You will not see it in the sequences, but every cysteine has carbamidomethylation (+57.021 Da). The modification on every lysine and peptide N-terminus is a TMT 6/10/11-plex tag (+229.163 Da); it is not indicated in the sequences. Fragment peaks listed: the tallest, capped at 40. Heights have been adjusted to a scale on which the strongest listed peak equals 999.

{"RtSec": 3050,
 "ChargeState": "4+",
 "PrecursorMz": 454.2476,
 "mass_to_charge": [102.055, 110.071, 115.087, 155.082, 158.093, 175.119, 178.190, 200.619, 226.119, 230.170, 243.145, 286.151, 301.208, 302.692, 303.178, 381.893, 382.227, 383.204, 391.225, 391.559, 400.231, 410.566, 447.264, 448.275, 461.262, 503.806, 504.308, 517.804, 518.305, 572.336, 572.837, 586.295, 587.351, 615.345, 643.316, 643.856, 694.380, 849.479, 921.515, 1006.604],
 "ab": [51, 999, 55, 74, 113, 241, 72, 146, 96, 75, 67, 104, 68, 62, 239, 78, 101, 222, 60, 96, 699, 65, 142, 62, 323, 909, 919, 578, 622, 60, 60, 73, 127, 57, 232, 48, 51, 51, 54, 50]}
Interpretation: AFRPYGLHGGEPGAR
Confidence: 99%
Other possibilities: none close
Modified residues: only the fixed ones; Calculated monoisotopic mass: 1812.9586 Da; Matched intensity: 65%; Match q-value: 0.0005; Taxon: Homo sapiens
Peak labels: 102.06 = Imm-E; 110.07 = Imm-H; 155.08 = int PG; 158.09 = y1-NH3; 175.12 = y1; 200.62 = y4^2+; 226.12 = int PGA; 230.17 = cleaved tag; 286.15 = y3-NH3; 301.21 = b1; 302.69 = b3^2+; 303.18 = y3; 383.20 = y4-NH3; 391.23 = b8^3+; 400.23 = y4; 448.28 = b2; 461.26 = b6^2+; 517.80 = b7^2+; 518.31 = b7^2+ isotope; 586.30 = y6; 587.35 = b3-NH3; 643.32 = y7; 921.52 = b6

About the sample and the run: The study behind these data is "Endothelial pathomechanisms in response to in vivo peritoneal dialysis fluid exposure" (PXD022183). The specimen is from Homo sapiens. The proteins were cleaved with trypsin. Setup: Q Exactive, HCD.